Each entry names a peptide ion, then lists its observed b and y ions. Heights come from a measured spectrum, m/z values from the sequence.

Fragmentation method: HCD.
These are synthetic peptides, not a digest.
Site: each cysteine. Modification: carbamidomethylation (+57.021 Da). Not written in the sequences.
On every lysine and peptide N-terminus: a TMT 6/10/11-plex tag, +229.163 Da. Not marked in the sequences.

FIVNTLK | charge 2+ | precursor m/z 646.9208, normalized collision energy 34
{376.276, 6499} (y1+)
{377.239, 10000} (b1+)
{489.360, 2700} (y2+)
{490.323, 8101} (b2+)
{589.391, 5601} (b3+)
{590.407, 3999} (y3+)
{703.434, 3101} (b4+)
{704.450, 7402} (y4+)
{803.519, 7500} (y5+)
{916.603, 5098} (y6+)

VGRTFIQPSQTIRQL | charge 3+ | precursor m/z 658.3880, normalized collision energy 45
{132.102, 1393} (y1+)
{260.160, 759} (y2+)
{271.684, 3796} (b3++)
{322.208, 1646} (b4++)
{329.239, 4177} (b1+)
{386.260, 2152} (b2+)
{395.742, 3164} (b5++)
{416.262, 3418} (y3+)
{452.284, 3923} (b6++)
{516.314, 10000} (b7++)
{529.346, 1646} (y4+)
{542.361, 506} (b3+)
{564.840, 1140} (b8++)
{608.356, 6455} (b9++)
{630.393, 1772} (y5+)
{643.409, 886} (b4+)
{672.385, 3164} (b10++)
{722.909, 759} (b11++)
{758.452, 1393} (y6+)
{779.451, 759} (b12++)
{790.477, 1393} (b5+)
{845.484, 3291} (y7+)
{903.561, 1772} (b6+)
{942.537, 7217} (y8+)
{1031.620, 1772} (b7+)
{1070.595, 1772} (y9+)
{1215.705, 633} (b9+)

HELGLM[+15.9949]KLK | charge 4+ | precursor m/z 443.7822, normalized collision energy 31
{184.118, 854} (b1++)
{245.184, 122} (y2++)
{248.639, 4023} (b2++)
{305.182, 2317} (b3++)
{331.889, 244} (y4+++)
{333.692, 5854} (b4++)
{367.229, 6221} (b1+)
{369.584, 488} (y5+++)
{376.276, 4023} (y1+)
{390.234, 1097} (b5++)
{423.812, 6587} (y3++)
{426.286, 244} (y7+++)
{428.590, 975} (b7+++)
{463.752, 610} (b6++)
{489.360, 2927} (y2+)
{496.272, 10000} (b2+)
{497.330, 9268} (y4++)
{553.872, 2195} (y5++)
{582.383, 8413} (y6++)
{609.356, 1951} (b3+)
{638.925, 854} (y7++)
{642.381, 244} (b7++)
{666.377, 6343} (b4+)
{779.461, 975} (b5+)

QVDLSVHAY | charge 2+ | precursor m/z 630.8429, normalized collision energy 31
{182.081, 300} (y1+)
{253.118, 200} (y2+)
{358.229, 400} (b1+)
{390.177, 1700} (y3+)
{457.297, 300} (b2+)
{489.246, 100} (y4+)
{504.787, 3601} (b7++)
{540.306, 1400} (b8++)
{572.324, 1801} (b3+)
{685.408, 1100} (b4+)
{689.362, 200} (y6+)
{772.440, 4800} (b5+)
{871.509, 10000} (b6+)
{1008.568, 200} (b7+)

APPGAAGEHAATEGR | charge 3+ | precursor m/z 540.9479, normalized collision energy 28
{175.119, 800} (y1+)
{232.140, 6899} (y2+)
{301.207, 1600} (b1+)
{371.186, 7300} (y7++)
{435.707, 700} (y8++)
{462.231, 1400} (y4+)
{464.218, 2500} (y9++)
{499.736, 1801} (y10++)
{509.269, 8901} (b9++)
{533.268, 4600} (y5+)
{544.788, 6602} (b10++)
{552.334, 1100} (b4+)
{580.307, 2500} (b11++)
{604.305, 5801} (y6+)
{612.292, 500} (y13++)
{623.371, 2200} (b5+)
{630.830, 800} (b12++)
{660.818, 3999} (y14++)
{694.409, 1300} (b6+)
{695.352, 10000} (b13++)
{723.862, 800} (b14++)
{741.364, 2400} (y7+)
{751.430, 600} (b7+)
{880.473, 3301} (b8+)
{927.428, 700} (y9+)

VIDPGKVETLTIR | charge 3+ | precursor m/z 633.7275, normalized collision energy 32
{175.119, 600} (y1+)
{329.239, 400} (b1+)
{442.323, 200} (b2+)
{534.845, 200} (b6++)
{557.350, 4800} (b3+)
{584.379, 200} (b7++)
{603.382, 300} (y5+)
{648.900, 500} (b8++)
{671.916, 10000} (y10++)
{699.424, 300} (b9++)
{729.430, 200} (y11++)
{732.425, 100} (y6+)
{755.966, 300} (b10++)
{785.972, 400} (y12++)
{806.490, 500} (b11++)
{831.493, 100} (y7+)
{863.032, 300} (b12++)

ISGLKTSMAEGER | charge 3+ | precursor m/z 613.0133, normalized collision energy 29
{175.119, 9102} (y1+)
{304.162, 200} (y2+)
{343.254, 4199} (b1+)
{361.183, 6899} (y3+)
{430.286, 1400} (b2+)
{479.328, 2900} (b5++)
{487.308, 1100} (b3+)
{490.226, 400} (y4+)
{529.852, 1500} (b6++)
{561.263, 1300} (y5+)
{573.368, 4099} (b7++)
{600.392, 1300} (b4+)
{619.324, 1100} (y9++)
{638.889, 4600} (b8++)
{674.407, 5098} (b9++)
{675.866, 600} (y10++)
{692.303, 800} (y6+)
{704.377, 2400} (y11++)
{738.928, 8101} (b10++)
{747.893, 10000} (y12++)
{767.439, 3501} (b11++)
{779.335, 1700} (y7+)
{831.960, 7402} (b12++)
{880.383, 2200} (y8+)
{1237.641, 300} (y9+)
{1494.778, 300} (y12+)

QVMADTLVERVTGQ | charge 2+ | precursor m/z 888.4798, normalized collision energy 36
{147.076, 1700} (y1+)
{204.098, 700} (y2+)
{305.146, 500} (y3+)
{358.229, 10000} (b1+)
{404.214, 300} (y4+)
{457.297, 4399} (b2+)
{560.315, 2400} (y5+)
{588.338, 2700} (b3+)
{659.375, 2300} (b4+)
{686.876, 1899} (b10++)
{689.358, 500} (y6+)
{736.411, 500} (b11++)
{774.402, 5000} (b5+)
{786.935, 600} (b12++)
{788.426, 700} (y7+)
{815.445, 1500} (b13++)
{875.449, 2500} (b6+)
{901.510, 800} (y8+)
{988.534, 2100} (b7+)
{1002.558, 6001} (y9+)
{1087.602, 1400} (b8+)
{1117.585, 1200} (y10+)
{1188.622, 1700} (y11+)
{1216.645, 800} (b9+)
{1319.662, 2900} (y12+)
{1418.731, 3000} (y13+)

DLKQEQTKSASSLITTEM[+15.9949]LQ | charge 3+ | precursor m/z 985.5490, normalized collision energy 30
{147.076, 6525} (y1+)
{260.160, 6247} (y2+)
{345.197, 1666} (b1+)
{407.196, 2222} (y3+)
{408.273, 417} (b3++)
{458.281, 278} (b2+)
{472.302, 278} (b4++)
{536.238, 278} (y4+)
{536.824, 972} (b5++)
{600.853, 694} (b6++)
{637.286, 417} (y5+)
{651.377, 278} (b7++)
{738.334, 556} (y6+)
{815.539, 556} (b3+)
{830.006, 2083} (b8++)
{873.522, 1388} (b9++)
{909.040, 1944} (b10++)
{952.556, 2083} (b11++)
{996.072, 4861} (b12++)
{1052.615, 8468} (b13++)
{1072.640, 556} (b5+)
{1109.156, 10000} (b14++)
{1159.680, 4444} (b15++)
{1200.699, 417} (b6+)
{1210.204, 1666} (b16++)
{1274.725, 4166} (b17++)
{1348.243, 1805} (b18++)
{1404.785, 556} (b19++)

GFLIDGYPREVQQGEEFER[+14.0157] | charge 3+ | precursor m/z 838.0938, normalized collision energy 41
{189.135, 10000} (y1+)
{287.192, 3101} (b1+)
{318.177, 900} (y2+)
{434.260, 5698} (b2+)
{465.246, 3301} (y3+)
{547.344, 7300} (b3+)
{594.288, 1700} (y4+)
{624.851, 500} (b9++)
{660.428, 2200} (b4+)
{689.372, 500} (b10++)
{723.331, 300} (y5+)
{738.906, 500} (b11++)
{759.371, 900} (y12++)
{775.455, 6299} (b5+)
{780.352, 1700} (y6+)
{802.935, 1000} (b12++)
{832.477, 3601} (b6+)
{840.902, 200} (y13++)
{866.965, 300} (b13++)
{869.413, 6001} (y14++)
{895.475, 500} (b14++)
{908.411, 1100} (y7+)
{926.927, 300} (y15++)
{959.997, 1200} (b15++)
{995.540, 2200} (b7+)
{1024.518, 700} (b16++)
{1036.469, 1300} (y8+)
{1135.538, 1000} (y9+)
{1162.573, 200} (b18++)
{1264.580, 800} (y10+)

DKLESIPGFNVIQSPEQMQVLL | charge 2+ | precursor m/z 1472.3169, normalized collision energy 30
{345.197, 1228} (b1+)
{472.313, 351} (y4+)
{603.353, 175} (y5+)
{702.455, 351} (b2+)
{731.412, 351} (y6+)
{815.539, 526} (b3+)
{829.980, 1053} (b11++)
{886.522, 1053} (b12++)
{944.582, 1404} (b4+)
{950.551, 2106} (b13++)
{957.507, 3157} (y8+)
{994.067, 2106} (b14++)
{1031.614, 1754} (b5+)
{1044.539, 1404} (y9+)
{1107.115, 1053} (b16++)
{1144.698, 10000} (b6+)
{1171.144, 2632} (b17++)
{1172.598, 877} (y10+)
{1236.664, 2632} (b18++)
{1241.751, 175} (b7+)
{1285.682, 351} (y11+)
{1298.772, 351} (b8+)
{1300.693, 5264} (b19++)
{1350.228, 7368} (b20++)
{1406.770, 4211} (b21++)
{1445.840, 877} (b9+)
{1559.883, 526} (b10+)
{1658.952, 1228} (b11+)
{1772.036, 1578} (b12+)
{1799.936, 1228} (y16+)
{1900.094, 1228} (b13+)
{1987.126, 1053} (b14+)

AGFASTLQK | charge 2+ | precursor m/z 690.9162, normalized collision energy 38
{301.207, 6401} (b1+)
{358.229, 5000} (b2+)
{376.276, 10000} (y1+)
{504.334, 6499} (y2+)
{505.297, 6299} (b3+)
{576.334, 5200} (b4+)
{617.418, 3601} (y3+)
{663.366, 5000} (b5+)
{718.466, 2800} (y4+)
{764.414, 4500} (b6+)
{805.498, 4299} (y5+)
{876.535, 3301} (y6+)
{877.498, 3701} (b7+)
{1005.557, 2800} (b8+)
{1080.625, 3401} (y8+)

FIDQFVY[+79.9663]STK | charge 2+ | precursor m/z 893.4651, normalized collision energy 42
{376.276, 4399} (y1+)
{377.239, 10000} (b1+)
{477.323, 1899} (y2+)
{490.323, 2400} (b2+)
{564.355, 2400} (y3+)
{605.350, 8599} (b3+)
{733.408, 3201} (b4+)
{807.385, 1100} (y4+)
{880.477, 2200} (b5+)
{906.453, 600} (y5+)
{979.545, 1100} (b6+)
{1053.522, 400} (y6+)
{1222.575, 200} (b7+)
{1296.607, 100} (y8+)